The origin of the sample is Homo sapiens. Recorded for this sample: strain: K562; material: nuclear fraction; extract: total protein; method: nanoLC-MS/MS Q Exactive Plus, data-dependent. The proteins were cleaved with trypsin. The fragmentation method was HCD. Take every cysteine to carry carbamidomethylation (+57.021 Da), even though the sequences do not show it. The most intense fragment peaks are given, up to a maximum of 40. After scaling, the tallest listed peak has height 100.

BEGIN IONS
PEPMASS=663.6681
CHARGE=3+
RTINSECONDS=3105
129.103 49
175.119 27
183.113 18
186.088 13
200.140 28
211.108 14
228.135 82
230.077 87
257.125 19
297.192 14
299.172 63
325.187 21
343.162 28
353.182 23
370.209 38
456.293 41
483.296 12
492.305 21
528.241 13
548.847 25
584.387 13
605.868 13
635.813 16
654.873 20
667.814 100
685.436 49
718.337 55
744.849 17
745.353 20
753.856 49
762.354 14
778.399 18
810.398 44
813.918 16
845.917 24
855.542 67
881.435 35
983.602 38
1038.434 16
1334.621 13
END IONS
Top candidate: LNAALATPAKEM(+15.99)GMGNVER (confidence 95%)
Mods: oxidation on M12 | Formula: C82H141N25O28S2 | Theoretical neutral mass: 1987.9819 Da | Precursor error: +0.3 ppm | Matched intensity: 63% | Bonds covered: 9 of 18 | From protein: Midasin (MDN1, Q9NU22) | Taxon: Homo sapiens | Observed mass: 1987.982 Da
What each peak is:
667.814	y12++
228.135	b2
299.172	b3
718.337	y13++
753.856	y14++
810.398	y15++
370.209	b4
881.435	y17++
200.140	a2
343.162	internal-NVE
175.119	y1
845.917	y16++
353.182	b4-NH3
745.353	y14-H2O++ isotope
257.125	internal-NAA
778.399	y15-CH4SO++
744.849	y14-H2O++
635.813	y12-CH4SO++
1038.434	y9
813.918	y16-CH4SO++
297.192	internal-PAK
211.108	b2-NH3
762.354	y7
1334.621	y12
186.088	internal-NA
483.296	b5